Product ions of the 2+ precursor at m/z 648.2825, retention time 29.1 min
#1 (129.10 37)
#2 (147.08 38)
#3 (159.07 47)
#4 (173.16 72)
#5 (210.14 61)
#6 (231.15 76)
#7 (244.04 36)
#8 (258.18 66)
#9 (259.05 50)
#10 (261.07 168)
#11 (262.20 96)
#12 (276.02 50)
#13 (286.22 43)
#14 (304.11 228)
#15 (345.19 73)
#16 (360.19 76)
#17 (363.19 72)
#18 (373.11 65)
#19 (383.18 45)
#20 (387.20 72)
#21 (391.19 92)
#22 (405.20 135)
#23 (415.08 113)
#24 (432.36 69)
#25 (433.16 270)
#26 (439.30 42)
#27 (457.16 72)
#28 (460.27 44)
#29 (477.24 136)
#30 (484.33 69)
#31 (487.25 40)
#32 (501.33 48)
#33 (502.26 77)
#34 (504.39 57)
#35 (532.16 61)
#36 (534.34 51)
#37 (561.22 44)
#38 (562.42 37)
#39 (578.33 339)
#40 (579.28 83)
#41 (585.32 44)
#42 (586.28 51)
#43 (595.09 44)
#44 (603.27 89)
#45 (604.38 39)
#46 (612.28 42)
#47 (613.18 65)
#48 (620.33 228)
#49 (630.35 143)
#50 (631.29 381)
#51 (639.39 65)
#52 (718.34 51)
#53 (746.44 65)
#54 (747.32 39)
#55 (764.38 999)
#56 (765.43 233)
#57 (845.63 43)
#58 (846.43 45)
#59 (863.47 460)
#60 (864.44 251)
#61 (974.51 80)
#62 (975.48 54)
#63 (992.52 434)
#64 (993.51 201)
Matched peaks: {"147.08": "y1 +K", "262.20": "y2 +D", "363.19": "y3 +T", "477.24": "y4 +N", "578.33": "y5 +T", "764.38": "y6 +W", "863.47": "y7 +V", "432.36": "y7 2+", "992.52": "y8 +E", "173.16": "b2 +DG", "304.11": "b3 +M", "433.16": "b4 +E", "532.16": "b5 +V", "718.34": "b6 +W", "129.10": "y1-H2O", "345.19": "y3-H2O", "460.27": "y4-NH3", "561.22": "y5-NH3", "746.44": "y6-H2O", "846.43": "y7-NH3", "974.51": "y8-H2O", "286.22": "b3-H2O", "415.08": "b4-H2O", "405.20": "a4", "639.39": "parent-H2O 2+", "159.07": "Imm-W", "579.28": "y5 isotope", "765.43": "y6 isotope", "864.44": "y7 isotope", "993.51": "y8 isotope"}
Top candidate: DGMEVWTNTDK
Est. probability: 99%
Mods: none
Elemental formula: C54H82N14O21S
Monoisotopic mass: 1294.5500 Da
Error: +0.4 ppm
Protein's organism: Ruminiclostridium cellulolyticum
Observed mass: 1294.550 Da
Stretches of unproven order: D1-G2

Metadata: Cell pellets lysed in SDS/DTT buffer at 60 °C, TCA/acetone precipitation, filter-aided sample preparation with Trypsin/LysC digestion; 2D-LC-MS/MS, label-free, on an Orbitrap instrument. Experimental condition: organism: Ruminiclostridium cellulolyticum + Desulfovibrio vulgaris + Methanospirillum hungatei + Methanosaeta concilii; strain: H10 + Hildenborough + JF-1 + GP6; material: cells (quad-culture cell pellet); medium: modified VM medium with 10 g/L cellulose. Digestion protease: trypsin. Mass spectrometer: LTQ Orbitrap Elite. Fragmentation method: HCD. Low-resolution MS/MS; allow 0.5 m/z on fragment masses.